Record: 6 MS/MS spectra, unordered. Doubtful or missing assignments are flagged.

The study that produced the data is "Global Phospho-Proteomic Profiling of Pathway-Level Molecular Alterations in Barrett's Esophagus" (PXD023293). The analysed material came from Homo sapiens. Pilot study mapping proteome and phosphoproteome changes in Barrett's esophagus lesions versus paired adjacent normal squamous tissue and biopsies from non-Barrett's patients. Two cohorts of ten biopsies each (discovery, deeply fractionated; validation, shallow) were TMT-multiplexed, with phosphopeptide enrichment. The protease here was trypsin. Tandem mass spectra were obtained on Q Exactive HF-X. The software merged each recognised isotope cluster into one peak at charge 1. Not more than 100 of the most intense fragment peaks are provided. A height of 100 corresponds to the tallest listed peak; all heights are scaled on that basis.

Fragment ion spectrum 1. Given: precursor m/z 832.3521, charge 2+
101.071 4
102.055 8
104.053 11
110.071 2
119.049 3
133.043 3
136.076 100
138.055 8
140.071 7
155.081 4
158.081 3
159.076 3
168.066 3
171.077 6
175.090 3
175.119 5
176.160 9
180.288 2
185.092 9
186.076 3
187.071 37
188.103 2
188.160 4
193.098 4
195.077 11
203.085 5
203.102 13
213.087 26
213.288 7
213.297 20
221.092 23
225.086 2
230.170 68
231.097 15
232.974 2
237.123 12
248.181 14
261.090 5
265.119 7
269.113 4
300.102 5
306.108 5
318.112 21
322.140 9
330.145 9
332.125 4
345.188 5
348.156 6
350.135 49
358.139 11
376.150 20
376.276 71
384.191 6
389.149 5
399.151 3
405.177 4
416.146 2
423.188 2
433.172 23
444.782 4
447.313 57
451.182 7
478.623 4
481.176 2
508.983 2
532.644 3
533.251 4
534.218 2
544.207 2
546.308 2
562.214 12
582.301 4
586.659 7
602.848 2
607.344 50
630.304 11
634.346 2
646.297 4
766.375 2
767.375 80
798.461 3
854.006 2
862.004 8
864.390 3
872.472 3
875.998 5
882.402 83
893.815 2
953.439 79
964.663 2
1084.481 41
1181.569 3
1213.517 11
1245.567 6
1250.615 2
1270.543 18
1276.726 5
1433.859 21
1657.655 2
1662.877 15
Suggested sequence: no peptide assigned

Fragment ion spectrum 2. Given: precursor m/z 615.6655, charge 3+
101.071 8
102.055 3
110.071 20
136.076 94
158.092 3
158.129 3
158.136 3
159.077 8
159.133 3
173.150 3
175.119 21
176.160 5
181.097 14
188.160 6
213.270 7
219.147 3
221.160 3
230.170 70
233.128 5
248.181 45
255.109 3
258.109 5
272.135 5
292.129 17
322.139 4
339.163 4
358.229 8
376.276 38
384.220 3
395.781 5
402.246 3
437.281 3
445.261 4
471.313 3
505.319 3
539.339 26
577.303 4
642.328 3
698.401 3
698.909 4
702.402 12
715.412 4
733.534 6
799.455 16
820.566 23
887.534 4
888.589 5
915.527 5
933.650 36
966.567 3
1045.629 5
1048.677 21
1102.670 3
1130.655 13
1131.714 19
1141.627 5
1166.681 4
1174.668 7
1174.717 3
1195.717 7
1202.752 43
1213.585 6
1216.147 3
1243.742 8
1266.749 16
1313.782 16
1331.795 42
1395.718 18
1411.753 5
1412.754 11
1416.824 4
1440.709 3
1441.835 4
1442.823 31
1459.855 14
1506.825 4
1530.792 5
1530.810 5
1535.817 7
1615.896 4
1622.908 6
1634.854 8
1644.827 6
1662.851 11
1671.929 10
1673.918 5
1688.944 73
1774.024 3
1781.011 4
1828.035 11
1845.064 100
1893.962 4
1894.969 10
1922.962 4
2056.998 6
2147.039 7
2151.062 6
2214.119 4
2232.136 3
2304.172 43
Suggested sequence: not identified

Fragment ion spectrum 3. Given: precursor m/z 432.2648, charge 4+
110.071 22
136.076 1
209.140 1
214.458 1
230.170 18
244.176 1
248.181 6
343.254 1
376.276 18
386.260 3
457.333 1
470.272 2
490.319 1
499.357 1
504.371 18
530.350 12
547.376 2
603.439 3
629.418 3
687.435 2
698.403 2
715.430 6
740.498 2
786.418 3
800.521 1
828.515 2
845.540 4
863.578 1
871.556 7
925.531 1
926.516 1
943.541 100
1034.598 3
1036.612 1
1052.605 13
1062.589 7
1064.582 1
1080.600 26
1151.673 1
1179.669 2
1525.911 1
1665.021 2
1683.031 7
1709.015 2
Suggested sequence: no reliable match

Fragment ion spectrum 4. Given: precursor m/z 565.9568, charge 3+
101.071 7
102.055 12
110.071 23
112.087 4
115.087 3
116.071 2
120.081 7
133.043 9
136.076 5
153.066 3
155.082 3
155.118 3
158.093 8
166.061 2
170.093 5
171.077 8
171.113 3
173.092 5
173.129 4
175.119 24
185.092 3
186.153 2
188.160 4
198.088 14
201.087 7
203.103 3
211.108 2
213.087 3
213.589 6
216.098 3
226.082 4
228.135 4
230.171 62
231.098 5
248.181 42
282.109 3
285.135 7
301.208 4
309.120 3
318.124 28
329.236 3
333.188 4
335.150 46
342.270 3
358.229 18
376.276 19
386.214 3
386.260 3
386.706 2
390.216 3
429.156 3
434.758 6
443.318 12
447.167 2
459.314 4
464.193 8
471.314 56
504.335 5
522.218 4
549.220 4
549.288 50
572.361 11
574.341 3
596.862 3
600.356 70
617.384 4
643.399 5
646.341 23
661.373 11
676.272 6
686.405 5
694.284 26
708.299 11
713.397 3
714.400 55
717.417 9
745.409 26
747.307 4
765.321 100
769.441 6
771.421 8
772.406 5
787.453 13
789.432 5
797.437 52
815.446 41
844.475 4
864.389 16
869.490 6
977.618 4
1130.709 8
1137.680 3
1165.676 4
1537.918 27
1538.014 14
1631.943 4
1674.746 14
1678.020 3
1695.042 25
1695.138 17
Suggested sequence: unknown

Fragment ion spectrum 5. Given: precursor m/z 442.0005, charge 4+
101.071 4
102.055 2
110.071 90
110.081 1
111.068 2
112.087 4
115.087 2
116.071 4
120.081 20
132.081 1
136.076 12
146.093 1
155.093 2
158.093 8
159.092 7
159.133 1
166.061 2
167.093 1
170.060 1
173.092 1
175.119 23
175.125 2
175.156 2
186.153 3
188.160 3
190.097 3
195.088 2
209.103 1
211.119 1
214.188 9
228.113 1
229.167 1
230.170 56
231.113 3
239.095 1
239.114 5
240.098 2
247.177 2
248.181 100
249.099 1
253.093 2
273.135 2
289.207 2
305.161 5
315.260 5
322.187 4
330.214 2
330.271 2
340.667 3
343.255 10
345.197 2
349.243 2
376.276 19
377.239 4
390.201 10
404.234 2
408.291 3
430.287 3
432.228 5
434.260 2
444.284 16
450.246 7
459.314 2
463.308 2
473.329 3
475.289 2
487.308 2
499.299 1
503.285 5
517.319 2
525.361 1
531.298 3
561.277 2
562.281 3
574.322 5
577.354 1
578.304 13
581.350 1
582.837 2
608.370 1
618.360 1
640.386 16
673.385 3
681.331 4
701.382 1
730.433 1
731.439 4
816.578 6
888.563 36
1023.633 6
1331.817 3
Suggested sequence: no reliable match

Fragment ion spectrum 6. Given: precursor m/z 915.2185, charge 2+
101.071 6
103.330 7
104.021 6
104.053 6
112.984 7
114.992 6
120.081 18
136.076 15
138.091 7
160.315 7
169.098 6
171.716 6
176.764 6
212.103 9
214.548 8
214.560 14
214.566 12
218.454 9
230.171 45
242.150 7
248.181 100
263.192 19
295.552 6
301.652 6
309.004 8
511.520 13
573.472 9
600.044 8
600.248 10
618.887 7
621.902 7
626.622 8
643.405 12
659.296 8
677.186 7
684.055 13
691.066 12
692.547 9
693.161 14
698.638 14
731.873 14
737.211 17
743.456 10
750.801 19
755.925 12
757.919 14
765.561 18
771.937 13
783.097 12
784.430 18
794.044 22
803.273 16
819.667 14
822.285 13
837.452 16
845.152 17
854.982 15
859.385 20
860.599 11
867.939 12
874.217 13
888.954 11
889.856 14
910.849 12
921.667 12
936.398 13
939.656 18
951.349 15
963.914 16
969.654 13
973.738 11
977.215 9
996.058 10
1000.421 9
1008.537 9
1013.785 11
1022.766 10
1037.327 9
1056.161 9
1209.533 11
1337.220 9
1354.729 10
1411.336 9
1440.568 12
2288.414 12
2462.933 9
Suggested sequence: not identified